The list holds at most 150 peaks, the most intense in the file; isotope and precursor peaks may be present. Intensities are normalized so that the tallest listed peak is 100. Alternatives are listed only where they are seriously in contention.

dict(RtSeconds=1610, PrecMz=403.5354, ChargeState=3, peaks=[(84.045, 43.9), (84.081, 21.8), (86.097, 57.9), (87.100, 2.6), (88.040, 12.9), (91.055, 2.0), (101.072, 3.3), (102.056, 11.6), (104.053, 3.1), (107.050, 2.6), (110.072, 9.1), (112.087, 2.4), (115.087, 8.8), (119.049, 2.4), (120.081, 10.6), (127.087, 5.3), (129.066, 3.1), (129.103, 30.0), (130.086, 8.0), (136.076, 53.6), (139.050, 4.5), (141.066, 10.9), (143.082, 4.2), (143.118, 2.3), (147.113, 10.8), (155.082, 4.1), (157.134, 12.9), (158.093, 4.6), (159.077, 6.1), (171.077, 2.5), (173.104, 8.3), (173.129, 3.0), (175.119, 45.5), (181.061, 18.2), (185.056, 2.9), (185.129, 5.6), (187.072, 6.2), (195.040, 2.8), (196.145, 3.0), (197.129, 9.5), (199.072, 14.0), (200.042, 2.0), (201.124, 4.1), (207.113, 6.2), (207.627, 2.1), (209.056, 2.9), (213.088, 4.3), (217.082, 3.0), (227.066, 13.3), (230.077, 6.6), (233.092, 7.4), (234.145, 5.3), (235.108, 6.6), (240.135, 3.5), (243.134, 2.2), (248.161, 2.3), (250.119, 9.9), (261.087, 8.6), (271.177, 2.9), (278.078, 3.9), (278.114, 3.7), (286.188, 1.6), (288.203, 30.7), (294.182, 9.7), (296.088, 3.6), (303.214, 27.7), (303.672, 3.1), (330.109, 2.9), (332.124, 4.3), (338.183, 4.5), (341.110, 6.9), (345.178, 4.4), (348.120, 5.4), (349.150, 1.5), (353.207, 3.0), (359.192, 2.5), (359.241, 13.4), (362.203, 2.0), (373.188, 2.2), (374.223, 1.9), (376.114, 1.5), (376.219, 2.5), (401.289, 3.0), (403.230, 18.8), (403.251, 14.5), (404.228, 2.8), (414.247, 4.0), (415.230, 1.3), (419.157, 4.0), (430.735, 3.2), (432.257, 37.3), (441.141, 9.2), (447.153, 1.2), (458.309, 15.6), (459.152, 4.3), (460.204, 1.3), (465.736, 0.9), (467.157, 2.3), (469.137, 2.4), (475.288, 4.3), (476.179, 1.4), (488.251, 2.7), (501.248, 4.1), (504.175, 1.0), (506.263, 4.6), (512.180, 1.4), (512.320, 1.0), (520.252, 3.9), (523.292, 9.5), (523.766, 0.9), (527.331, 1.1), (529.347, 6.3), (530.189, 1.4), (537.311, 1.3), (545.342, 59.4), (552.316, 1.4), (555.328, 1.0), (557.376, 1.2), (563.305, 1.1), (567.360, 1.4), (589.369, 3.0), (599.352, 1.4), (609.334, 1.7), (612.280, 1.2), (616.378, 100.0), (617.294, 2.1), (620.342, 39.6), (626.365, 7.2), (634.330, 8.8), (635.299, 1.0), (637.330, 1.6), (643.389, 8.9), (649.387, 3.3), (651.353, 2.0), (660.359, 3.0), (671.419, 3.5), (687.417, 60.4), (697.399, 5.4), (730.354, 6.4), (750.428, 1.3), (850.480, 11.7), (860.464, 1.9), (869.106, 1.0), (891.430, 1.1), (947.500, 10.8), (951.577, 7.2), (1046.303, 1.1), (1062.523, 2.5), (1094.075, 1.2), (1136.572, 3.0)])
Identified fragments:
175.119,y1+ +R
303.214,y2+ +K
432.257,y3+ +E
545.342,y4+ +L
616.378,y5+ +A
687.417,y6+ +A
850.480,y7+ +Y
158.093,y1-NH3+
286.188,y2-NH3+
414.247,y3-H2O+
415.230,y3-NH3+
207.627,y3-H2O++
527.331,y4-H2O+
599.352,y5-NH3+
947.500,y8-NH3+
1062.523,y9-NH3+
227.066,b2-H2O+
341.110,b3-H2O+
504.175,b4-H2O+
102.056,a1+
217.082,a2+
115.087,internal AA-CO
143.082,internal AA
157.134,internal AL-CO
185.129,internal AL
207.113,internal YA-CO
230.077,internal DN
235.108,internal YA
243.134,internal LE
250.119,internal NY-CO
278.114,internal NY
349.150,internal NYA
84.045,imm(E-H2O)
84.081,imm(K-NH3)
86.097,imm(L/I)
88.040,imm(D)
112.087,imm(R-NH3)
136.076,imm(Y)
87.100,imm(L/I) isotope
Proposed peptide: EDNYAALEKR
Probability correct: 0.99
Molecular formula: C51H81N15O19
Theoretical neutral mass: 1207.5833 Da
Explained intensity: 54%
Bond coverage: 7 of 9
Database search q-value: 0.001
Measured neutral mass: 1207.584 Da
Order taken from the database: E1-N3
Likely also present: KTHGINVVAIR (3+), giving y2+ 288.203, y3+ 359.241, y4+ 458.309, b5+ 537.311, y5+ 557.376, b6+ 651.353, y6+ 671.419, b7+ 750.428

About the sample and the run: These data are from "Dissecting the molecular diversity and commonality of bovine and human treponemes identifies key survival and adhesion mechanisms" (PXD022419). Sample details: organism: Treponema phagedenis; material: cell pellet. The proteins had been digested by trypsin. These spectra were measured on Q Exactive.